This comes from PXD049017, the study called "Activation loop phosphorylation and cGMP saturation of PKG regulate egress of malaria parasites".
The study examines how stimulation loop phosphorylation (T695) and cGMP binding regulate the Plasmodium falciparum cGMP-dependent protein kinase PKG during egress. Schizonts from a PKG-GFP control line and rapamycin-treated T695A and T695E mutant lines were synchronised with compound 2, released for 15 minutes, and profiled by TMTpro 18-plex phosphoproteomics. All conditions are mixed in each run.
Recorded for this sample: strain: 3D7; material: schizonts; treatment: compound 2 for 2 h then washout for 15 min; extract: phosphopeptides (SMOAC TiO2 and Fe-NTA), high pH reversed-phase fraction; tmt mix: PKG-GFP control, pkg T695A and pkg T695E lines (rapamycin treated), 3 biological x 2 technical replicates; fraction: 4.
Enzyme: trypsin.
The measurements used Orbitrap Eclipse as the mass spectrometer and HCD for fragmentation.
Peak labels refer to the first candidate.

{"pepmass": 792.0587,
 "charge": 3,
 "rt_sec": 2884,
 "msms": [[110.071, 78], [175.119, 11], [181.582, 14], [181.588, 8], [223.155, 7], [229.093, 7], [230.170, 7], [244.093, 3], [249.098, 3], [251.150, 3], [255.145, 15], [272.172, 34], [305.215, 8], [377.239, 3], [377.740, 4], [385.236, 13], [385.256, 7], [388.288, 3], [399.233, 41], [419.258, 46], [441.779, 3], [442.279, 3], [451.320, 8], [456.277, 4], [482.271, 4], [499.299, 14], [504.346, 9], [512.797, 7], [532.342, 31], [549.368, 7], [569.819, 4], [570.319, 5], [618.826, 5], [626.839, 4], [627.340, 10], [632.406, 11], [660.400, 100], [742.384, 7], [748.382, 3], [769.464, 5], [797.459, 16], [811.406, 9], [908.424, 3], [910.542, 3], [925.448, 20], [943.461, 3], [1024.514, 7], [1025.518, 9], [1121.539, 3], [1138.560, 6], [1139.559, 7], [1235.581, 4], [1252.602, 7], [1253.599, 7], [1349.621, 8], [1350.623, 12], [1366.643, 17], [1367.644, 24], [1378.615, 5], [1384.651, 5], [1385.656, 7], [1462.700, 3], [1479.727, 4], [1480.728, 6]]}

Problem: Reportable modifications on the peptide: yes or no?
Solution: Yes (a TMTpro tag on the N-terminus and phosphorylation on S11).

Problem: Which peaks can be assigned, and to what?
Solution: 175.119 y1 | 272.172 y2 | 385.256 y3 | 499.299 y4 | 742.384 y6 | 419.258 b1 | 532.342 b2 | 660.400 b3 | 797.459 b4 | 399.233 b4++ | 910.542 b5 | 512.797 b6++ | 569.819 b7++ | 626.839 b8++ | 255.145 y2-NH3 | 482.271 y4-NH3 | 811.406 y7-H3PO4 | 925.448 y8-H3PO4 | 1024.514 y9-H3PO4 | 1138.560 y10-H3PO4 | 1252.602 y11-H3PO4 | 1366.643 y12-H3PO4 | 1479.727 y13-H3PO4 | 504.346 a2 | 632.406 a3 | 769.464 a4 | 223.155 int(HI-CO) | 229.093 int(NN) | 244.093 int(NE) | 251.150 int(HI) | 110.071 Imm-H | 305.215 cleaved tag | 570.319 b7++ isotope | 1025.518 y9-H3PO4 isotope | 1139.559 y10-H3PO4 isotope | 1253.599 y11-H3PO4 isotope | 1367.644 y12-H3PO4 isotope | 1480.728 y13-H3PO4 isotope

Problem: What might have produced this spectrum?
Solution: (+304.21)-NIQHINNNVNS(+79.97)NENIPR
Assignment confidence: 0.99
Alternative assignments: none found

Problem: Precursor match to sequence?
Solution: Referenced to the computed m/z of 792.0577, the error is +1.3 ppm.

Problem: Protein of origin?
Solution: Uncharacterized protein (PF3D7_0310900, O77357), residues 333 to 349.

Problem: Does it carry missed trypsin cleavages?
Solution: Zero.

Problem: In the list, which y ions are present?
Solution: y1, y2, y3, y4 and y6.